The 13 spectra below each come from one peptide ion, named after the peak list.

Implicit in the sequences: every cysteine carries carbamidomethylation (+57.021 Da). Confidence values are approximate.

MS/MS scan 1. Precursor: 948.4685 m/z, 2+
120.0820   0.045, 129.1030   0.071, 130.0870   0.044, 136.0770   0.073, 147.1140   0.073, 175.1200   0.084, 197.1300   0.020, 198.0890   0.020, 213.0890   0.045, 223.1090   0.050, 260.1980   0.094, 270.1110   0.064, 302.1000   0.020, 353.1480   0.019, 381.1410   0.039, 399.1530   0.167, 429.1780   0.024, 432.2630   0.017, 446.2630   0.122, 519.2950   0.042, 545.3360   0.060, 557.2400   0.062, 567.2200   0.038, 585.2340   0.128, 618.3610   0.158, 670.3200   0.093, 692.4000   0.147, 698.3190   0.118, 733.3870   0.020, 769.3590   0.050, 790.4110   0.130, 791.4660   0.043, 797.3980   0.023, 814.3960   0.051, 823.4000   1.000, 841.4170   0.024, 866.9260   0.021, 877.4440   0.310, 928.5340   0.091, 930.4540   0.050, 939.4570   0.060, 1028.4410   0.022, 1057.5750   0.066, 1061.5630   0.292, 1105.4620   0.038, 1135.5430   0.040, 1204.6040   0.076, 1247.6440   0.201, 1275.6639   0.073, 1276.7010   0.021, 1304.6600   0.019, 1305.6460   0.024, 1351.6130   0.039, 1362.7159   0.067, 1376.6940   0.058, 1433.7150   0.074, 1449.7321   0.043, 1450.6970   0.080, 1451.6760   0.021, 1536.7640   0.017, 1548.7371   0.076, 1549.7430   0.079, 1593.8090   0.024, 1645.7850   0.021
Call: GGTSGSSSAFEHVFVGEIK
Posterior probability: 99%
Annotation: immonium F 120.0820 | y1-18 129.1030 | y1-17 130.0870 | y1 147.1140 | b3-18 198.0890 | y2 260.1980 | b6-18 429.1780 | y4 446.2630 | y5 545.3360 | y6 692.4000 | y7 791.4660 | y15^2 797.3980 | y8 928.5340 | precursor-18^2 939.4570 | y9 1057.5750 | b12 1105.4620 | y11 1275.6639 | b14 1351.6130 | y12 1362.7159 | y13 1449.7321 | b15 1450.6970 | y14 1536.7640 | y15 1593.8090

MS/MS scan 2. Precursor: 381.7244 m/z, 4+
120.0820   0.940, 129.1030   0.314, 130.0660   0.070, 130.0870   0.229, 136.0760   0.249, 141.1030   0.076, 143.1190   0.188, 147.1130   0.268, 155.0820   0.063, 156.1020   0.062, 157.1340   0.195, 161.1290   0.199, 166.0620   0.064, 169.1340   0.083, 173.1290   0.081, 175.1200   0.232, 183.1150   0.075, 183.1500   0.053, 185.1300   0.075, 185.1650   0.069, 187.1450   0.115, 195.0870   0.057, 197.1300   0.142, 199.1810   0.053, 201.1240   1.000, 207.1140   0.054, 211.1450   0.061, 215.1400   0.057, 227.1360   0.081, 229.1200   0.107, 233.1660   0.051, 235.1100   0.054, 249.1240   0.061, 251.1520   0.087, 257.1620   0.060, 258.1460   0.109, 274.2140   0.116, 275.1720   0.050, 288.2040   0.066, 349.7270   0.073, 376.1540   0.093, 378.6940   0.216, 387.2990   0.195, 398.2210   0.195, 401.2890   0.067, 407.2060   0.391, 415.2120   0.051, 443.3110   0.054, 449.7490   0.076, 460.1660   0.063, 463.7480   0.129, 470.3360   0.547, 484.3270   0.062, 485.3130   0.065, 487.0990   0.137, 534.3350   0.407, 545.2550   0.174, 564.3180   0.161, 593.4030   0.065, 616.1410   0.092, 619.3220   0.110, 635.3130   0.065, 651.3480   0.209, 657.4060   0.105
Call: RVSFEHGLLPIQK
Posterior probability: 99%
Annotation: immonium F 120.0820 | y1-18 129.1030 | y1-17 130.0870 | y1 147.1130 | y2-18 257.1620 | y2-17 258.1460 | y2 275.1720 | b6^2 378.6940 | b7^2 407.2060 | b8^2 463.7480 | y4 485.3130 | b5 619.3220

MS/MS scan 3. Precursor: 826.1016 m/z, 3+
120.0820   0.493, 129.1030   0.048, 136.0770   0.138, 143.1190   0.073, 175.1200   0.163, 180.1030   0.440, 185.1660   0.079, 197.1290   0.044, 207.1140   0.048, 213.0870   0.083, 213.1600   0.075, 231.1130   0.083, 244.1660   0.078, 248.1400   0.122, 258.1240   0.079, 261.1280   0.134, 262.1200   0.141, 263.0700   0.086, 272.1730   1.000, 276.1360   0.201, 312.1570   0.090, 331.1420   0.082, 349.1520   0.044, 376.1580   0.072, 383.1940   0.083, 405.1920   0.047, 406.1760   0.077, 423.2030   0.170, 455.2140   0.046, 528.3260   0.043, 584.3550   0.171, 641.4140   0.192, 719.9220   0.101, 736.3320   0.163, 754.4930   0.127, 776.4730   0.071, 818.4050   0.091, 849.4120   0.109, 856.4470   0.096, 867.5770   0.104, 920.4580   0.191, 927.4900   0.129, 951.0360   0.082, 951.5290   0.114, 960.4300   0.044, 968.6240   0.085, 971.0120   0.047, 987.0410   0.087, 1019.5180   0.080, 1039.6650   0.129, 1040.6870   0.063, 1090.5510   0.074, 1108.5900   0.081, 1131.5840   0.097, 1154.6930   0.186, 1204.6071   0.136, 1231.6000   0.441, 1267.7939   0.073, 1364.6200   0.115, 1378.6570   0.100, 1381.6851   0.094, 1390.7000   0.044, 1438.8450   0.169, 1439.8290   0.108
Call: LM(ox)DEAGYEIGNLDATLILQRPK
Posterior probability: 99%
Annotation: y1-18 129.1030 | immonium Y 136.0770 | b2-64 197.1290 | y2 244.1660 | b2 261.1280 | b3-64 312.1570 | b3 376.1580 | y4 528.3260 | y5 641.4140 | y13^2 719.9220 | y6 754.4930 | y14^2 776.4730 | y7 867.5770 | y17^2 951.0360 | y8 968.6240 | y9 1039.6650 | y20^2 1108.5900 | y10 1154.6930 | y11 1267.7939 | y13 1438.8450

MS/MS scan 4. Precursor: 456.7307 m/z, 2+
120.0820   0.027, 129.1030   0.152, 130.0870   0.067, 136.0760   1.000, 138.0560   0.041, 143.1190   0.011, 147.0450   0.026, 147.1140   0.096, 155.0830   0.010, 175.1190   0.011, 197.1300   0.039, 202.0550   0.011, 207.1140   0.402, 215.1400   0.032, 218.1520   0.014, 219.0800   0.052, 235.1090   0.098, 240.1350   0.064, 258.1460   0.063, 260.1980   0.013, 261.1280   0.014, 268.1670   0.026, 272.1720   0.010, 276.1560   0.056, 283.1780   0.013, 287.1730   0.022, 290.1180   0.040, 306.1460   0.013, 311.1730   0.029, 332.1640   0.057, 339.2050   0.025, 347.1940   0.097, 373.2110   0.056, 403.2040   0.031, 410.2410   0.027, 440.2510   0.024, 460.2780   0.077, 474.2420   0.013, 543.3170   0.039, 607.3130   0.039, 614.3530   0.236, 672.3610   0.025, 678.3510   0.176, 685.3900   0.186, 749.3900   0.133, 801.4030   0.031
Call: YAAM(ox)LAEK
Posterior probability: 99%
Annotation: y1-18 129.1030 | y1-17 130.0870 | immonium Y 136.0760 | y1 147.1140 | a2 207.1140 | int(AM(ox)) 219.0800 | b2 235.1090 | y2-18 258.1460 | int(M(ox)L) 261.1280 | y2 276.1560 | int(AAM(ox)) 290.1180 | b3 306.1460 | int(AM(ox)L) 332.1640 | y3 347.1940 | int(AAM(ox)L) 403.2040 | y4 460.2780 | y5-64 543.3170 | y5 607.3130 | y6-64 614.3530 | y6 678.3510 | y7-64 685.3900 | y7 749.3900

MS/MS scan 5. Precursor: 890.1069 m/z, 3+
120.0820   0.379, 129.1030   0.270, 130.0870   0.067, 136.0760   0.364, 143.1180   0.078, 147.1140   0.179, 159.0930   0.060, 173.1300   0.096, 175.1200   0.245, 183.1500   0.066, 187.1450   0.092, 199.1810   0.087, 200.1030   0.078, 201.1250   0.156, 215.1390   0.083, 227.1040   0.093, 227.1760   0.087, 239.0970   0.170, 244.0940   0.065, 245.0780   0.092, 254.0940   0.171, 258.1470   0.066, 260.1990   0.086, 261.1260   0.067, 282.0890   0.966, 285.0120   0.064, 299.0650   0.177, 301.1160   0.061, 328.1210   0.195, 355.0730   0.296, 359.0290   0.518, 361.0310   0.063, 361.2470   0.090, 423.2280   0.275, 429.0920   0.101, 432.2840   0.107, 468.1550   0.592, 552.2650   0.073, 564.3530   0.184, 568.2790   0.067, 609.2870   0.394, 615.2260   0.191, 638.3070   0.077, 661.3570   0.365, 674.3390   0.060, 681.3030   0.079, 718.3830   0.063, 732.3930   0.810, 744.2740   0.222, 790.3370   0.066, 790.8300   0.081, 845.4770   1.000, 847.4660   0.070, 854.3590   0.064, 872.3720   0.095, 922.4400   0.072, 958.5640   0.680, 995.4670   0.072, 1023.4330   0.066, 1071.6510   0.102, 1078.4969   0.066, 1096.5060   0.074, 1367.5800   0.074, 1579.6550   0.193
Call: LSTGDSLDM(ox)STQDETLIIANDATLK
Posterior probability: 99%
Annotation: y1-18 129.1030 | y1-17 130.0870 | y1 147.1140 | a2 173.1300 | b2 201.1250 | y2 260.1990 | int(AND) 301.1160 | y3 361.2470 | y4 432.2840 | y6 661.3570 | b7 674.3390 | y7 732.3930 | y8 845.4770 | y9 958.5640 | b10 1023.4330 | y10 1071.6510 | b13 1367.5800 | b15-18 1579.6550

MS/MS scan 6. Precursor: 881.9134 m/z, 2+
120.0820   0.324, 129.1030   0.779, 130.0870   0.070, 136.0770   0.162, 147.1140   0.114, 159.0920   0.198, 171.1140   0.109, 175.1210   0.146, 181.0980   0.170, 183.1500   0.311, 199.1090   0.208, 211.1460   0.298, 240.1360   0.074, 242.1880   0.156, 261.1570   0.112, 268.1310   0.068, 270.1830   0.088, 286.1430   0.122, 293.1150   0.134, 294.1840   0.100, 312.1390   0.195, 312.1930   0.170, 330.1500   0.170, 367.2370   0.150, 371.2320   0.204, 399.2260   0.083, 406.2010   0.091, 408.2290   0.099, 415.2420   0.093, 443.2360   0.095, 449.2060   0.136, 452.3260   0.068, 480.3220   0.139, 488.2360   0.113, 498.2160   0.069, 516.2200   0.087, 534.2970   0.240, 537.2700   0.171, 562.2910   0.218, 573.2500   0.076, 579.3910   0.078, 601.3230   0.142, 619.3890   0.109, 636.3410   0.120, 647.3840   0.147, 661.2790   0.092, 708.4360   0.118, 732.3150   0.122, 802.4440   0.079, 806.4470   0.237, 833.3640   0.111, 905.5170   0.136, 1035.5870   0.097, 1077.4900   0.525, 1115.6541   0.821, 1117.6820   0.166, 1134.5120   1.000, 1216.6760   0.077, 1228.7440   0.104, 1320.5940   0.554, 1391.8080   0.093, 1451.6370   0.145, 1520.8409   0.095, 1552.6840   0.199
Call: IPTMWGPFTAYCYR
Posterior probability: 99%
Annotation: immonium F 120.0820 | immonium Y 136.0770 | immonium W 159.0920 | y1 175.1210 | a2 183.1500 | b2 211.1460 | b3-18 294.1840 | int(PTM-18) 312.1390 | b3 312.1930 | int(PTM) 330.1500 | a4 415.2420 | b4 443.2360 | int(WGPF) 488.2360 | y3 498.2160 | int(PTMWG) 573.2500 | y4 661.2790 | y5 732.3150 | y6 833.3640 | y8 1077.4900 | y9 1134.5120 | y10 1320.5940 | y11 1451.6370 | y12 1552.6840

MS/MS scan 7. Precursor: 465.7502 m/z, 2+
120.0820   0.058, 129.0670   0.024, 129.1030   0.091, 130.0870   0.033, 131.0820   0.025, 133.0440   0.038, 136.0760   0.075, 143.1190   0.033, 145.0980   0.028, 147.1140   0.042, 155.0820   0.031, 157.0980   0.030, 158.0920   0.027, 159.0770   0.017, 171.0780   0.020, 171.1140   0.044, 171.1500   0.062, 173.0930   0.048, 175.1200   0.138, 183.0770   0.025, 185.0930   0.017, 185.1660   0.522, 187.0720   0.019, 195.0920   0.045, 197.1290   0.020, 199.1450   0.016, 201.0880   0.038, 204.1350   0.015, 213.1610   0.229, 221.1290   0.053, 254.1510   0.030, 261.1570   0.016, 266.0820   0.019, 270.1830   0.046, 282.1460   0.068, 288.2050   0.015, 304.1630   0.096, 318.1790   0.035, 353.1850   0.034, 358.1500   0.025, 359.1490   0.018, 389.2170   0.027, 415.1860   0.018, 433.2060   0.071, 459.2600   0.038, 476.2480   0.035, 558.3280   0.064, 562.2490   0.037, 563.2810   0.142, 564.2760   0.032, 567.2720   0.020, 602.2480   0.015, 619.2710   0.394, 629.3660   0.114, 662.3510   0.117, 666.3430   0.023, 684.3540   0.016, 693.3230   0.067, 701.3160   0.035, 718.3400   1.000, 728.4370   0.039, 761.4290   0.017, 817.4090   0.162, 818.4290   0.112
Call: IVVGEEER
Posterior probability: 99%
Annotation: int(VG-28) 129.1030 | int(VG) 157.0980 | y1-17 158.0920 | int(GE-28) 159.0770 | int(VV-28) 171.1500 | y1 175.1200 | a2 185.1660 | int(GE) 187.0720 | int(VV) 199.1450 | b2 213.1610 | y2 304.1630 | int(VGEE) 415.1860 | y3 433.2060 | y4 562.2490 | y5-17 602.2480 | y5 619.2710 | y6-17 701.3160 | y6 718.3400 | y7 817.4090

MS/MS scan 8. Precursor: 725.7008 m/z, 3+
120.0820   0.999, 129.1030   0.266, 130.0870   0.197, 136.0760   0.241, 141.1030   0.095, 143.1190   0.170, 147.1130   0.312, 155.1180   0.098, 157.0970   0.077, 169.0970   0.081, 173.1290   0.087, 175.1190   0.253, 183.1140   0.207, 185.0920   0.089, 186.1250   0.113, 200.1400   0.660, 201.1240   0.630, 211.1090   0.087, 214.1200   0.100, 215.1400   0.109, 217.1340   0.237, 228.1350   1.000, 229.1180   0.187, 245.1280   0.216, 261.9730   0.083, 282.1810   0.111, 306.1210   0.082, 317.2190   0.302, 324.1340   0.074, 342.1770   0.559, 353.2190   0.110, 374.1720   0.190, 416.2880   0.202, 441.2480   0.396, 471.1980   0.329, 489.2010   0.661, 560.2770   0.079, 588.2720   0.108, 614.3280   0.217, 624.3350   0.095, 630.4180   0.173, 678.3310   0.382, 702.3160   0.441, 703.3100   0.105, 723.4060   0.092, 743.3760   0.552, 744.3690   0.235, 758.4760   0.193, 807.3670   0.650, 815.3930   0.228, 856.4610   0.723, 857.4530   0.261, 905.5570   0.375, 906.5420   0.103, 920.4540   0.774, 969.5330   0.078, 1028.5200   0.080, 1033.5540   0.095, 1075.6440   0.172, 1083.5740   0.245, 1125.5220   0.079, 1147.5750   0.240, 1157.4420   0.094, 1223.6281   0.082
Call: NLNVPFEDVNILENEM(ox)LR
Posterior probability: 99%
Annotation: immonium F 120.0820 | y1 175.1190 | a2 200.1400 | b2-17 211.1090 | b2 228.1350 | b3 342.1770 | int(PFE) 374.1720 | b4 441.2480 | int(PFED) 489.2010 | int(PFEDV) 588.2720 | y5-64 614.3280 | y5 678.3310 | int(PFEDVN) 702.3160 | y6-64 743.3760 | y6 807.3670 | y7-64 856.4610 | y7 920.4540 | y8-64 969.5330 | b9 1028.5200 | y8 1033.5540 | b10-17 1125.5220 | y9 1147.5750

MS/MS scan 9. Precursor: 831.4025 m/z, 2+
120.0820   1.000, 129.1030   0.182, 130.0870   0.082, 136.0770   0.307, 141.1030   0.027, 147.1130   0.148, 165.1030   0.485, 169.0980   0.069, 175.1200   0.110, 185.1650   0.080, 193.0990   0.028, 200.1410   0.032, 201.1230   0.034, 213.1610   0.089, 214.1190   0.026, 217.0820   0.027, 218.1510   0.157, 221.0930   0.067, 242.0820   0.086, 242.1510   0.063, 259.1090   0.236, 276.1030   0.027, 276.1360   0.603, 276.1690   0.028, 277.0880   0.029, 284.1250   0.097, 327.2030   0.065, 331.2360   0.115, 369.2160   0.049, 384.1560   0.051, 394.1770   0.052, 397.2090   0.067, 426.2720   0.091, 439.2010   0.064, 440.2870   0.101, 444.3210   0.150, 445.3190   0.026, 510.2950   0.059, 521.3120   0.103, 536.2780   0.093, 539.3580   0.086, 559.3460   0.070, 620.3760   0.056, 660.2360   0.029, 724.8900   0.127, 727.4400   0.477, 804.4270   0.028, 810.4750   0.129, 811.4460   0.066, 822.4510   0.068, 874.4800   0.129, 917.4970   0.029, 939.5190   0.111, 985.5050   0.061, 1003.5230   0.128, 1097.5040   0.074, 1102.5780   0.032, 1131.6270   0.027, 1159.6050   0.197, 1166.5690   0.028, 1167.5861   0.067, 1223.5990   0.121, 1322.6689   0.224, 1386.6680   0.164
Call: FQYGYEM(ox)PADILAK
Posterior probability: 99%
Annotation: immonium F 120.0820 | y1-18 129.1030 | y1-17 130.0870 | immonium Y 136.0770 | int(PA-28) 141.1030 | y1 147.1130 | int(PA) 169.0980 | int(YG-28) 193.0990 | y2-18 200.1410 | y2-17 201.1230 | y2 218.1510 | int(YG) 221.0930 | b2-17 259.1090 | b2 276.1360 | int(EM(ox)) 277.0880 | int(PAD) 284.1250 | y3 331.2360 | int(YGY) 384.1560 | int(PADI) 397.2090 | b3 439.2010 | y4 444.3210 | int(PADIL) 510.2950 | y5 559.3460 | y7 727.4400 | y8-64 810.4750 | y8 874.4800 | y9-64 939.5190 | y9-18 985.5050 | y9 1003.5230 | y10-64 1102.5780 | y11-64 1159.6050 | y11 1223.5990 | y12-64 1322.6689 | y12 1386.6680

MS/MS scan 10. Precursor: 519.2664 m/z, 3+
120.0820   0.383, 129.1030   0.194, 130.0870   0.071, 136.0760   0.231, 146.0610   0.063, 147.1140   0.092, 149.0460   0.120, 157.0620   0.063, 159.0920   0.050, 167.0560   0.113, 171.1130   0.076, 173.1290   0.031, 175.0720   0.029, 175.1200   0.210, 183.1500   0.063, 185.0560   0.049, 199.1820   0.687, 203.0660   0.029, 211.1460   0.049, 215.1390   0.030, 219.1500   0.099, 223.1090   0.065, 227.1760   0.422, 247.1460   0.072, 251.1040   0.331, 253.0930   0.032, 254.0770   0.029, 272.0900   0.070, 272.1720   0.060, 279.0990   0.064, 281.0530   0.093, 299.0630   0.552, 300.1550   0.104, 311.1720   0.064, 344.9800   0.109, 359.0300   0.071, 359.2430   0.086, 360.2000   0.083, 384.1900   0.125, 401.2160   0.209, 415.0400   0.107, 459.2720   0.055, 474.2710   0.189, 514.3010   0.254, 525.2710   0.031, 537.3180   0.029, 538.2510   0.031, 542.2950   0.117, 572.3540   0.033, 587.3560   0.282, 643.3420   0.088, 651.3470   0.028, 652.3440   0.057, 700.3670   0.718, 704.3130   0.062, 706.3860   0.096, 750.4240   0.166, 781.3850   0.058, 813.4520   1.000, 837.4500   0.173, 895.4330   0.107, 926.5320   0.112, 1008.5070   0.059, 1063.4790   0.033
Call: DYLGVLNEDSFRK
Posterior probability: 99%
Annotation: immonium F 120.0820 | y1-18 129.1030 | y1-17 130.0870 | immonium Y 136.0760 | y1 147.1140 | a2 251.1040 | b2 279.0990 | y4 537.3180 | b6-18 643.3420 | y5 652.3440 | y6 781.3850 | y7 895.4330 | y8 1008.5070

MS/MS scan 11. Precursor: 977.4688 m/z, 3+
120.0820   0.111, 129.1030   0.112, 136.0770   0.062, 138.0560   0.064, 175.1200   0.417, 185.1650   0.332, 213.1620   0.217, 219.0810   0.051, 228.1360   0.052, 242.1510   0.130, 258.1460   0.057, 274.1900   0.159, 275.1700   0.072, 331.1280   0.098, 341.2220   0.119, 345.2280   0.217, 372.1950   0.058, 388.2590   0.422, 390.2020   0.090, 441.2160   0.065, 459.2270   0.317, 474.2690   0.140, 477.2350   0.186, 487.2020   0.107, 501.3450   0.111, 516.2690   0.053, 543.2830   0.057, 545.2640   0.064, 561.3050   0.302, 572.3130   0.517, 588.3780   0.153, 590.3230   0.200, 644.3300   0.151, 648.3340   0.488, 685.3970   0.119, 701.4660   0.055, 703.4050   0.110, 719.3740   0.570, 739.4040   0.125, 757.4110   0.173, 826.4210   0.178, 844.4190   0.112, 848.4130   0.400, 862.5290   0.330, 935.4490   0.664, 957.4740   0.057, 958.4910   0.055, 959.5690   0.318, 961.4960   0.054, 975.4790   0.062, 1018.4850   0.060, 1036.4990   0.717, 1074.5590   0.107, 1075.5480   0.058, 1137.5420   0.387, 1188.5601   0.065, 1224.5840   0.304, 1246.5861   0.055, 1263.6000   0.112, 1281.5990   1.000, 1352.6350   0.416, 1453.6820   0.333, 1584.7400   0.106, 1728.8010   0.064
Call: VIQSDTLSMVQGSMTAGSTTSEASSEAVR
Posterior probability: 99%
Annotation: y1 175.1200 | a2 185.1650 | b2 213.1620 | int(SM) 219.0810 | int(VQ) 228.1360 | int(IQ) 242.1510 | y2 274.1900 | int(QSD) 331.1280 | b3 341.2220 | y3 345.2280 | y9-18^2 459.2270 | y4 474.2690 | b5 543.2830 | y5 561.3050 | b6 644.3300 | y6 648.3340 | y7 719.3740 | b7-18 739.4040 | b7 757.4110 | y8 848.4130 | y9 935.4490 | b9-18 957.4740 | b9 975.4790 | y10-18 1018.4850 | y10 1036.4990 | b10 1074.5590 | y11 1137.5420 | y12 1224.5840 | y13-18 1263.6000 | y13 1281.5990 | y14 1352.6350 | y15 1453.6820 | y16 1584.7400 | y18 1728.8010

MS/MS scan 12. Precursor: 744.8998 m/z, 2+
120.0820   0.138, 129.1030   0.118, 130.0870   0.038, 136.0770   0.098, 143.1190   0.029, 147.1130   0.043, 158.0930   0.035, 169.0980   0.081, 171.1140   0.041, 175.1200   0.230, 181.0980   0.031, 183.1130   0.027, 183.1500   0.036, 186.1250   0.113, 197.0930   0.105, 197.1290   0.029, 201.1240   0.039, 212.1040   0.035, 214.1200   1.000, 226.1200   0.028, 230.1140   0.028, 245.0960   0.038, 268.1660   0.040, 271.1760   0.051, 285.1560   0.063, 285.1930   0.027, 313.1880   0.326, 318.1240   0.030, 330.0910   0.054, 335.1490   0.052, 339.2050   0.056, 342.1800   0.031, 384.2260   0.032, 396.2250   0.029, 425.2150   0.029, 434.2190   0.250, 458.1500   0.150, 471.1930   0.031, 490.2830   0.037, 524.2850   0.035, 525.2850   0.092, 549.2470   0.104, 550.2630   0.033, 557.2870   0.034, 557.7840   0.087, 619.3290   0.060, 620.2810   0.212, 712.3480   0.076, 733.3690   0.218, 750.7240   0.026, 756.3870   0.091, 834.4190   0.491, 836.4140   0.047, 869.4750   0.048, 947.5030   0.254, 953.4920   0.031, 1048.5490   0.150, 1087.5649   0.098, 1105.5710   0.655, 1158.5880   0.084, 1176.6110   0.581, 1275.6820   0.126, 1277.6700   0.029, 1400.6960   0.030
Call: VNVAGTLTLADVCR
Posterior probability: 99%
Annotation: int(VA-28) 143.1190 | y1-17 158.0930 | int(VA) 171.1140 | y1 175.1200 | a2 186.1250 | b2-17 197.0930 | int(AGT-18) 212.1040 | b2 214.1200 | int(AGT) 230.1140 | int(NVA) 285.1560 | a3 285.1930 | b3 313.1880 | y2-17 318.1240 | y2 335.1490 | int(NVAG) 342.1800 | b4 384.2260 | y3 434.2190 | b6-18 524.2850 | y4 549.2470 | y5 620.2810 | y6 733.3690 | y7 834.4190 | y8 947.5030 | y9 1048.5490 | y10-18 1087.5649 | y10 1105.5710 | y11-18 1158.5880 | y11 1176.6110 | y12 1275.6820

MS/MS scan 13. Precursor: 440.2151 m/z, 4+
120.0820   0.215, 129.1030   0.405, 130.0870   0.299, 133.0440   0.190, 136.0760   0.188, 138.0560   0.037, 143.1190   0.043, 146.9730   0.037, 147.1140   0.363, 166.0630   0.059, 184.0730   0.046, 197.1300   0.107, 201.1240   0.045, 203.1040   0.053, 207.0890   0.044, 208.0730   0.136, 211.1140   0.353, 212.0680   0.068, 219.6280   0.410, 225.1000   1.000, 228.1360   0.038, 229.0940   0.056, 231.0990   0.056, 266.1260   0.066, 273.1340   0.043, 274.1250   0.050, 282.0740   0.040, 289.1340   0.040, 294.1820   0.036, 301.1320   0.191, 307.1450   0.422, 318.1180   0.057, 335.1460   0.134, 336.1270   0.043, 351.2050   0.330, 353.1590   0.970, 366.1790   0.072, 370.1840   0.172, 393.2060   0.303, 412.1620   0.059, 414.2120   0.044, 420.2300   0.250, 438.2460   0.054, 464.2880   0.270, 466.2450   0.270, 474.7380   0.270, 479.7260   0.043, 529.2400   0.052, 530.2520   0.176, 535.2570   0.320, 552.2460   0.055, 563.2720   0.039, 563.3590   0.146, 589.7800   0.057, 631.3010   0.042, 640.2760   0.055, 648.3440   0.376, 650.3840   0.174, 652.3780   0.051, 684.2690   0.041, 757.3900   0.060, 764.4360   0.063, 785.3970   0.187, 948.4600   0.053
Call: SHQINTEYHLDLCK
Posterior probability: 99%
Annotation: y1-18 129.1030 | y1-17 130.0870 | immonium C(cam) 133.0440 | immonium Y 136.0760 | y1 147.1140 | int(TE-28) 203.1040 | b2-18 207.0890 | b2 225.1000 | int(IN) 228.1360 | int(TE) 231.0990 | int(HQ) 266.1260 | int(YH-28) 273.1340 | int(LC) 274.1250 | y2-18 289.1340 | int(YH) 301.1320 | y2 307.1450 | b3-18 335.1460 | b3-17 336.1270 | b3 353.1590 | int(HLD) 366.1790 | y6^2 393.2060 | y3 420.2300 | a4 438.2460 | b4 466.2450 | y7^2 474.7380 | int(YHLD) 529.2400 | y8-18^2 530.2520 | y4 535.2570 | y9^2 589.7800 | y5 648.3440 | y6 785.3970 | y7 948.4600

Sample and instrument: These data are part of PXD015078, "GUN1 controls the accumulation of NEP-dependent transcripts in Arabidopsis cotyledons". In terms of species, the sample is from Arabidopsis thaliana. Soluble protein extracts from 6-day-old seedlings grown on plates with or without the plastid translation inhibitor lincomycin were analysed by DDA proteomics to find chloroplast transit peptide fragments. Wild type and gun1 mutants were compared; the runs here are wild type (Col-0) only. Protein digestion was performed with trypsin. The mass spectrometer was Q Exactive.